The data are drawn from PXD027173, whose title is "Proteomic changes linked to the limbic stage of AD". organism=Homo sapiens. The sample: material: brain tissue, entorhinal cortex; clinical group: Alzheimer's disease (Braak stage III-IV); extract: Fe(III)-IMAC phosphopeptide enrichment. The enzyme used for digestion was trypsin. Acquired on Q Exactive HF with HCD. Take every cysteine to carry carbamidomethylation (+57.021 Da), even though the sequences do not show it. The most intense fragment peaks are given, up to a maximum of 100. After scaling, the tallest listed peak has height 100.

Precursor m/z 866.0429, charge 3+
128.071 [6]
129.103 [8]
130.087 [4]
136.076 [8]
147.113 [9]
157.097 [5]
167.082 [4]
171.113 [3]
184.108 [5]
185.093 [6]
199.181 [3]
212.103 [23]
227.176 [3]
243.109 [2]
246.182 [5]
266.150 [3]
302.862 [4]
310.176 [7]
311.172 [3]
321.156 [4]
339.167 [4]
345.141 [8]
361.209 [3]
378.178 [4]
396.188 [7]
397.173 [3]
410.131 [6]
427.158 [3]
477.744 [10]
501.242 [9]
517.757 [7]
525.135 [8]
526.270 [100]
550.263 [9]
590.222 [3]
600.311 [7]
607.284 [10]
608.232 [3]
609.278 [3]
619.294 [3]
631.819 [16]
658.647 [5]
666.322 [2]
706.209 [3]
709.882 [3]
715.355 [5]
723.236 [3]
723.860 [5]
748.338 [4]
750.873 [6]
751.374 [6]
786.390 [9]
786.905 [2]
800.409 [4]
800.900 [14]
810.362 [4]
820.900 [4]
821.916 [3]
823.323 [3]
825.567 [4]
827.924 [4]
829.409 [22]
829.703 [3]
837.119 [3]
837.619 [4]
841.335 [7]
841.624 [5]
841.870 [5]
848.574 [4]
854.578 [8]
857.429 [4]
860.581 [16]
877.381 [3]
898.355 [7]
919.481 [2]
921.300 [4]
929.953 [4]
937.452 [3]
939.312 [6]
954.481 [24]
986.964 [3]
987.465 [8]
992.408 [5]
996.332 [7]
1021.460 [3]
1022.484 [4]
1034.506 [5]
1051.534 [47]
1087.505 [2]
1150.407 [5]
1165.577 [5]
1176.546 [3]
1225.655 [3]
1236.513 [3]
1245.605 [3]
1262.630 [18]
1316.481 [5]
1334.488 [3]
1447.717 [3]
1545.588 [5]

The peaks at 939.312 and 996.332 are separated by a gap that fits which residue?
The gap amounts to 57.020; the matching residue is glycine (G) at residue mass 57.021.

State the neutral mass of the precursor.
Multiplying (m/z − 1.00728) by 3 gives a neutral mass of 2595.107 Da.

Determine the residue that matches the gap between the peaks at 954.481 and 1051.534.
Spacing 97.053 -> proline (P), residue mass 97.053.

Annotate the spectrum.
157.097,PS-CO internal
167.082,PS-H2O internal
184.108,PN-CO internal
185.093,PS internal
212.103,PN internal
243.109,b2
266.150,PPA internal
339.167,PGPS internal
345.141,y3
396.188,PSPN internal
427.158,b4-H3PO4
477.744,y8^2
501.242,y4
517.757,y9-NH3^2
525.135,b4
526.270,y9^2
550.263,PGPSPN internal
600.311,y5
631.819,y11^2
706.209,b6-NH3
715.355,y13-NH3^2
723.236,b6
723.860,y13^2
786.390,y6
800.900,y15^2
820.900,y16-NH3^2
829.409,y16^2
841.335,b8-H3PO4
857.429,y7
898.355,b9-H3PO4
921.300,b8-H2O
937.452,y18^2
939.312,b8
954.481,y8
996.332,b9
1034.506,y9-NH3
1051.534,y9
1150.407,b11
1165.577,y10
1236.513,b13-H3PO4
1245.605,y11-NH3
1262.630,y11
1316.481,b13-H2O
1334.488,b13
1545.588,b15

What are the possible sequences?
* QNS[+79.9663]DPTSEGPGPSPNPPAWVRPDN (0.98)